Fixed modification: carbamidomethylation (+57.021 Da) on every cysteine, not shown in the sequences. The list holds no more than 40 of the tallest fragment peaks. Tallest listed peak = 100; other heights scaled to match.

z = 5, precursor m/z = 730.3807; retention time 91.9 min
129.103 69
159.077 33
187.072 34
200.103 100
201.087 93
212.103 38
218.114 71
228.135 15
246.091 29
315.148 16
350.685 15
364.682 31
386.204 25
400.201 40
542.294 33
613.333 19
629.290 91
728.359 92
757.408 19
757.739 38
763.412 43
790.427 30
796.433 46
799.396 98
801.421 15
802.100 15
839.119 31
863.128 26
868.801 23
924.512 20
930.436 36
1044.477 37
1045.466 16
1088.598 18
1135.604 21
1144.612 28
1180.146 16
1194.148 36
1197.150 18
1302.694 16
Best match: DAAKN(+0.98)QVAMNPNNTIFDAKRLIGRKFEDATVQA - moderate, 75% or DAAKNQ(+0.98)VAMNPNNTIFDAKRLIGRKFEDATVQA - very low, 15%
Matched peaks (top candidate):
129.103 69 ?
159.077 33 a2
187.072 34 b2
200.103 100 y2-18
201.087 93 y2-17
212.103 38 internal NP
218.114 71 y2
228.135 15 internal QV
246.091 29 internal MN
315.148 16 b6^2
350.685 15 ?
364.682 31 b7^2
386.204 25 b4
400.201 40 b8^2
542.294 33 ?
613.333 19 ?
629.290 91 b6
728.359 92 b7
757.408 19 ?
757.739 38 ?
763.412 43 ?
790.427 30 ?
796.433 46 ?
799.396 98 b8
801.421 15 ?
802.100 15 ?
839.119 31 ?
863.128 26 ?
868.801 23 y23^3
924.512 20 ?
930.436 36 b9
1044.477 37 b10
1045.466 16 ?
1088.598 18 ?
1135.604 21 ?
1144.612 28 ?
1180.146 16 ?
1194.148 36 ?
1197.150 18 y21^2
1302.694 16 y23^2

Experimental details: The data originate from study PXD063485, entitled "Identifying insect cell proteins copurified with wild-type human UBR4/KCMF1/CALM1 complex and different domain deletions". The specimen is from Trichoplusia ni. Sample details: strain: High Five cells; material: purified recombinant human UBR4/KCMF1/CALM1 complex with copurified insect proteins; extract: HisTrap affinity and size-exclusion purification. Proteins were subjected to digestion with Asp-N. MS/MS on Orbitrap Exploris 480, fragmentation by HCD.